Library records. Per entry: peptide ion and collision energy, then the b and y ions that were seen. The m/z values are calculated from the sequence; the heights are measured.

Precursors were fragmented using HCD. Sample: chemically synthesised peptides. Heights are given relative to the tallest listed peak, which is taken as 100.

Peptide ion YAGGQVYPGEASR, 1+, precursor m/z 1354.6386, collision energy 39
(175.1190,96) (y1+)
(235.1077,52) (b2+)
(262.1510,22) (y2+)
(292.1292,24) (b3+)
(333.1881,77) (y3+)
(349.1506,27) (b4+)
(462.2307,8) (y4+)
(477.2092,80) (b5+)
(519.2521,7) (y5+)
(576.2776,38) (b6+)
(616.3049,100) (y6+)
(739.3409,10) (b7+)
(779.3682,31) (y7+)
(878.4366,11) (y8+)
(1120.5382,7) (y11+)
(1191.5753,8) (y12+)

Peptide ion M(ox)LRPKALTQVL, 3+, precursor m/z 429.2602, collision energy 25
(132.1019,100) (y1+)
(231.1703,16) (y2+)
(261.1267,3) (b2+)
(413.7520,4) (b7++)
(417.2278,14) (b3+)
(464.2758,20) (b8++)
(528.3051,92) (b9++)
(577.8394,63) (b10++)
(642.3755,4) (b5+)
(713.4127,4) (b6+)
(826.4968,9) (b7+)
(927.5444,3) (b8+)

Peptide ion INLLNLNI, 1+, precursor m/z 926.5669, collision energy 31
(228.1343,34) (b2+)
(246.1448,6) (y2+)
(341.2183,100) (b3+)
(454.3024,41) (b4+)
(568.3453,15) (b5+)
(681.4294,10) (b6+)

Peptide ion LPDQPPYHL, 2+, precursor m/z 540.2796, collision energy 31
(132.1019,16) (y1+)
(211.1441,7) (b2+)
(269.1608,16) (y2+)
(326.1711,7) (b3+)
(454.2296,12) (b4+)
(474.7323,10) (b8++)
(483.7376,61) (y8++)
(529.2769,15) (y4+)
(626.3297,100) (y5+)
(811.3985,7) (b7+)
(869.4152,22) (y7+)
(966.4680,13) (y8+)

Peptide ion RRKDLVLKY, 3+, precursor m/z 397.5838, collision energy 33
(157.1084,2) (b2++)
(182.0812,71) (y1+)
(221.1559,5) (b3++)
(278.6693,100) (b4++)
(310.1761,11) (y2+)
(313.2095,7) (b2+)
(335.2114,44) (b5++)
(384.7456,99) (b6++)
(423.2602,2) (y3+)
(441.2876,79) (b7++)
(505.3351,53) (b8++)
(556.3314,9) (b4+)
(669.4155,8) (b5+)
(768.4839,16) (b6+)
(881.5679,6) (b7+)

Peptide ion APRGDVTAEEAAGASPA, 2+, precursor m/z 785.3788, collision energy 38
(169.0972,100) (b2+)
(187.1077,41) (y2+)
(274.1397,5) (y3+)
(325.1983,11) (b3+)
(345.1768,33) (y4+)
(384.7036,8) (b8++)
(449.2249,15) (b9++)
(497.2467,33) (b5+)
(513.7462,35) (b10++)
(549.2647,9) (b11++)
(596.3151,14) (b6+)
(697.3628,22) (b7+)
(768.3999,29) (b8+)
(897.4424,52) (b9+)
(1026.4851,47) (b10+)
(1097.5222,21) (b11+)
(1225.5808,30) (b13+)

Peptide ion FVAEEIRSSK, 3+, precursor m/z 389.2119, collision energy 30
(147.1128,12) (y1+)
(247.1441,9) (b2+)
(295.6847,6) (y5++)
(360.2060,7) (y6++)
(424.7273,23) (y7++)
(460.2458,100) (y8++)
(477.2780,9) (y4+)
(509.7800,13) (y9++)
(590.3621,20) (y5+)
(719.4046,45) (y6+)
(848.4472,24) (y7+)
(919.4843,7) (y8+)

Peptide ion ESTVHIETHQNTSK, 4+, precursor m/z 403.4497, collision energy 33
(147.1128,28) (y1+)
(217.0819,2) (b2+)
(225.1214,3) (y4++)
(234.1448,23) (y2+)
(289.1506,2) (y5++)
(335.1925,11) (y3+)
(353.1806,3) (y9+++)
(357.6801,19) (y6++)
(398.8669,100) (y10+++)
(408.2039,30) (y7++)
(431.8897,28) (y11+++)
(449.2354,26) (y4+)
(465.5723,14) (y12+++)
(472.7253,19) (y8++)
(494.5829,11) (y13+++)
(529.2673,45) (y9++)
(577.2940,34) (y5+)
(597.7968,61) (y10++)
(647.3309,6) (y11++)
(667.3409,4) (b6+)
(714.3529,12) (y6+)
(815.4006,15) (y7+)
(944.4432,23) (y8+)
(1057.5272,9) (y9+)

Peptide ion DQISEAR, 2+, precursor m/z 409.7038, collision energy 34
(175.1190,65) (y1+)
(231.6190,1) (y4++)
(244.0928,66) (b2+)
(246.1561,57) (y2+)
(375.1987,12) (y3+)
(462.2307,100) (y4+)
(575.3148,77) (y5+)

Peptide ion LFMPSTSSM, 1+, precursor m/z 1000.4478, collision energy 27
(237.0903,2) (y2+)
(261.1598,11) (b2+)
(324.1224,1) (y3+)
(392.2002,4) (b3+)
(425.1701,4) (y4+)
(489.2530,1) (b4+)
(512.2021,2) (y5+)
(576.2850,2) (b5+)
(609.2549,100) (y6+)
(677.3327,2) (b6+)
(740.2953,25) (y7+)
(764.3647,2) (b7+)
(851.3968,2) (b8+)

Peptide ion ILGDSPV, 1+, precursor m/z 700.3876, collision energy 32
(215.1390,100) (y2+)
(227.1754,18) (b2+)
(284.1969,5) (b3+)
(302.1711,28) (y3+)
(474.2195,2) (y5+)
(486.2558,15) (b5+)
(583.3086,3) (b6+)
(587.3035,6) (y6+)

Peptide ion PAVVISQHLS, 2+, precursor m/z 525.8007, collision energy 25
(110.0706,6) (imm. H)
(169.0972,100) (b2+)
(219.1339,8) (y2+)
(268.1656,93) (b3+)
(356.1928,17) (y3+)
(367.2340,62) (b4+)
(416.7374,80) (b8++)
(441.7558,3) (y8++)
(473.2794,67) (b9++)
(480.3181,22) (b5+)
(484.2514,8) (y4+)
(567.3501,5) (b6+)
(571.2834,52) (y5+)
(684.3675,69) (y6+)
(695.4086,5) (b7+)
(783.4359,70) (y7+)
(832.4676,12) (b8+)
(882.5043,57) (y8+)
(953.5414,21) (y9+)